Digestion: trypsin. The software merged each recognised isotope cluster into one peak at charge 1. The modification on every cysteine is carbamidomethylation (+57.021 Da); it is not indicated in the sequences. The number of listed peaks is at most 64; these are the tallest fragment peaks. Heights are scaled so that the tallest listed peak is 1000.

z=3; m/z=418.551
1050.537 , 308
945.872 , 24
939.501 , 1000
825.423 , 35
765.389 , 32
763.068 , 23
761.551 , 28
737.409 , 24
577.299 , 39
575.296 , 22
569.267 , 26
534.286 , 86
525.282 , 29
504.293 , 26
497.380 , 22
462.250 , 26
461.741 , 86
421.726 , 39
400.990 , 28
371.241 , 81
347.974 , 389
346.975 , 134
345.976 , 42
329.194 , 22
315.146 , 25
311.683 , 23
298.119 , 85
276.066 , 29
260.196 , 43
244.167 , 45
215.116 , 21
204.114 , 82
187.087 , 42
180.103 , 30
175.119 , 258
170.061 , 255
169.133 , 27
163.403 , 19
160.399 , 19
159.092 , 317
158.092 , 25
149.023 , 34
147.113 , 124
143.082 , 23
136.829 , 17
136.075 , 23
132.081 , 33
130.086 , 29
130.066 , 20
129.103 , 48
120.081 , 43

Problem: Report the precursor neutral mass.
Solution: Taking the proton mass 1.00728 off the m/z and then multiplying by 3 gives 1252.631 Da.

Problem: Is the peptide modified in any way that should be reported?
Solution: None to report.

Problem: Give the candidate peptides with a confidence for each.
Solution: WQPGEREPVR (confidence 0.99)

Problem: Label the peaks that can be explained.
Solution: y1 at 175.12, y3 at 371.24, y7++ at 421.73, y8 at 939.50, y9++ at 534.29, b2 at 315.15, y1-NH3 at 158.09, y7-NH3 at 825.42, y8-NH3++ at 461.74, y9-NH3 at 1050.54, y9-H2O++ at 525.28, b2-NH3 at 298.12, internal PGERE at 569.27, imm W at 159.09

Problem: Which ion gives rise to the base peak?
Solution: The ion y8 gives the peak at m/z 939.501; it corresponds to the last 8 residues (PGEREPVR), charge 1+.

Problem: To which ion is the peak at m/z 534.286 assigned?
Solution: The peak at m/z 534.286 is the ion y9++, which here means the last 9 residues (QPGEREPVR), charge 2+.

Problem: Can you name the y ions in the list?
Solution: y1, y3, y7, y8 and y9.